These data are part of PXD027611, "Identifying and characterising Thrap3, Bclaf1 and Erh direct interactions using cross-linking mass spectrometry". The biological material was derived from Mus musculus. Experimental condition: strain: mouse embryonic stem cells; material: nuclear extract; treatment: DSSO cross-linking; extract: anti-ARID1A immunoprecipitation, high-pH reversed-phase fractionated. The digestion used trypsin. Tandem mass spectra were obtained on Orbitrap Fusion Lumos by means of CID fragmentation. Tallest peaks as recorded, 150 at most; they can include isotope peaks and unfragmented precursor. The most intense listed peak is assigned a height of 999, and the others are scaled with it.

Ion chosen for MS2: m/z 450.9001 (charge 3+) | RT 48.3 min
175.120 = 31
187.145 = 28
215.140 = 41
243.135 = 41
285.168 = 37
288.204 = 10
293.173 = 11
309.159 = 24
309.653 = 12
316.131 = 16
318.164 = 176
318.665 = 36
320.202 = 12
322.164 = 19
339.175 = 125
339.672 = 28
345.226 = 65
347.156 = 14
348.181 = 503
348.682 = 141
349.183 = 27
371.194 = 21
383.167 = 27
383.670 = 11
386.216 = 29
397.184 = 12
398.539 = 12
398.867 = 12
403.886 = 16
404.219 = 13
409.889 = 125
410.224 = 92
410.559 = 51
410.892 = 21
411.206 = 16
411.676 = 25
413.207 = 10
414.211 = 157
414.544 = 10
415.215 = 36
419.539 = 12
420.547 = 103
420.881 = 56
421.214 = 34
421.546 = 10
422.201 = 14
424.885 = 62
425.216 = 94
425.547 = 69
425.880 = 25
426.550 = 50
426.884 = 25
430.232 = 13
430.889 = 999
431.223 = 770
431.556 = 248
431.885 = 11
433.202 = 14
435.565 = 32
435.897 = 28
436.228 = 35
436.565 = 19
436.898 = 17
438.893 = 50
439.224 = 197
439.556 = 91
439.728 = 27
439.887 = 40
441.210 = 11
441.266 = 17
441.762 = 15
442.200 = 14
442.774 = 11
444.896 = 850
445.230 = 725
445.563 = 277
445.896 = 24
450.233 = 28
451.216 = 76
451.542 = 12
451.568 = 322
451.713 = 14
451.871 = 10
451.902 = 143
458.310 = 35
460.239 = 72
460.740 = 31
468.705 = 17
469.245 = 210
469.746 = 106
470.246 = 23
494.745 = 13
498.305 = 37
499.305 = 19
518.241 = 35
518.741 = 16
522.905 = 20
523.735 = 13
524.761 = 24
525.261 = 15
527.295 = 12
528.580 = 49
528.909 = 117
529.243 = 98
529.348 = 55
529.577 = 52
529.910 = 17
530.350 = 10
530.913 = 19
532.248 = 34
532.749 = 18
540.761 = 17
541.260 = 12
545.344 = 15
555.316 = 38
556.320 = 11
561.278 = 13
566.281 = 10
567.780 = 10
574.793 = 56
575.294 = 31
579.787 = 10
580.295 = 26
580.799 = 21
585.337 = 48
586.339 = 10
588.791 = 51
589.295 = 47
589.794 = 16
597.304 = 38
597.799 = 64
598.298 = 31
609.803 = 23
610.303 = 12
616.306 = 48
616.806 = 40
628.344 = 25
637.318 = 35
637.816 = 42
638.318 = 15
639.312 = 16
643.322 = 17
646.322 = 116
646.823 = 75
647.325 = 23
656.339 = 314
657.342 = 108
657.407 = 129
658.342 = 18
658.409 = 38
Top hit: RQELEQALGIR, carrying a calcium ion in place of two protons (+37.947 Da) at an undetermined site (90%)
Protein match: SWI/SNF-related matrix-associated actin-dependent regulator of chromatin subfamily D member 1 (Smarcd1, Q61466) | Protein positions: 503-513 | Protein's organism: Mus musculus
Peak identities: 175.120 y1, 285.168 b2, 288.204 y2, 345.226 y3, 371.194 internal-QEL, 386.216 a3, 397.184 b3-NH3, 398.867 y10+++, 411.676 b6++, 414.211 b3, 415.215 b3 M+1, 444.896 parent-H2O+++, 445.230 parent-H2O+++ M+1, 445.563 parent-H2O+++ M+2, 445.896 parent-H2O+++ M+3, 458.310 y4, 460.239 y8-H2O++, 460.740 y8-H2O++ M+1, 469.245 y8++, 469.746 y8++ M+1, 470.246 y8++ M+2, 523.735 b9-NH3++, 524.761 y9-H2O++, 525.261 y9-H2O++ M+1, 527.295 b4, 529.348 y5, 530.350 y5 M+1, 532.248 b9++, 532.749 b9++ M+1, 579.787 b10-H2O++, 588.791 b10++, 589.295 b10++ M+1, 589.794 b10++ M+2, 597.799 y10++, 598.298 y10++ M+1, 657.407 y6, 658.409 y6 M+1